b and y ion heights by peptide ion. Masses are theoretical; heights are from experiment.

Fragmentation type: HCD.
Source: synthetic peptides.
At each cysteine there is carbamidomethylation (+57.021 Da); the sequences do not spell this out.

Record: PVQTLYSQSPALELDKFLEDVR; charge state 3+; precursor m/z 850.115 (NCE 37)
```text
mz:175.119 int:0.16 y1
mz:197.128 int:0.26 b2
mz:274.187 int:1.00 y2
mz:325.187 int:0.42 b3
mz:389.214 int:0.08 y3
mz:426.235 int:0.16 b4
mz:453.756 int:0.01 y7^2+
mz:518.257 int:0.05 y4
mz:539.319 int:0.05 b5
mz:631.341 int:0.10 y5
mz:632.333 int:0.04 y10^2+
mz:688.875 int:0.03 y11^2+
mz:702.382 int:0.04 b6
mz:724.393 int:0.02 y12^2+
mz:772.920 int:0.13 y13^2+
mz:778.409 int:0.17 y6
mz:789.414 int:0.01 b7
mz:816.436 int:0.06 y14^2+
mz:880.465 int:0.01 y15^2+
mz:906.504 int:0.25 y7
mz:917.473 int:0.01 b8
mz:923.981 int:0.03 y16^2+
mz:1004.505 int:0.03 b9
mz:1005.513 int:0.03 y17^2+
mz:1021.531 int:0.13 y8
mz:1134.615 int:0.13 y9
mz:1263.658 int:0.14 y10
mz:1376.742 int:0.08 y11
mz:1447.779 int:0.05 y12
mz:1527.805 int:0.01 b14
mz:1544.832 int:0.21 y13
mz:1631.864 int:0.07 y14
mz:1846.954 int:0.01 y16
```

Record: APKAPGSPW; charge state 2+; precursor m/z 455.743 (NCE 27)
```text
mz:169.097 int:0.05 b2
mz:205.097 int:0.06 y1
mz:233.145 int:0.01 b5^2+
mz:297.192 int:0.05 b3
mz:302.150 int:1.00 y2
mz:305.171 int:0.02 b7^2+
mz:353.698 int:0.13 b8^2+
mz:368.229 int:0.10 b4
mz:389.182 int:0.03 y3
mz:420.224 int:0.27 y8^2+
mz:446.203 int:0.01 y4
mz:465.282 int:0.01 b5
mz:522.303 int:0.03 b6
mz:543.256 int:0.07 y5
mz:609.336 int:0.49 b7
mz:614.293 int:0.02 y6
mz:706.388 int:0.01 b8
mz:742.388 int:0.06 y7
mz:839.441 int:0.03 y8
```

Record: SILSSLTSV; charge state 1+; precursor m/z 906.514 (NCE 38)
```text
mz:118.086 int:0.02 y1
mz:201.123 int:1.00 b2
mz:205.118 int:0.10 y2
mz:306.166 int:0.04 y3
mz:314.207 int:0.32 b3
mz:401.239 int:0.11 b4
mz:488.271 int:0.05 b5
```

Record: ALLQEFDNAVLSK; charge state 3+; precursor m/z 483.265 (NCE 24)
```text
mz:147.113 int:0.07 y1
mz:185.128 int:0.49 b2
mz:223.652 int:0.25 y4^2+
mz:234.145 int:0.09 y2
mz:259.171 int:0.07 y5^2+
mz:298.213 int:0.18 b3
mz:347.229 int:0.82 y3
mz:426.271 int:0.19 b4
mz:446.297 int:1.00 y4
mz:447.240 int:0.08 y8^2+
mz:517.334 int:0.34 y5
mz:555.314 int:0.39 b5
mz:575.791 int:0.10 y10^2+
mz:631.377 int:0.29 y6
mz:632.333 int:0.18 y11^2+
mz:702.382 int:0.13 b6
mz:746.404 int:0.25 y7
mz:817.409 int:0.17 b7
mz:931.452 int:0.26 b8
mz:1002.489 int:0.34 b9
mz:1022.515 int:0.21 y9
mz:1150.574 int:0.06 y10
```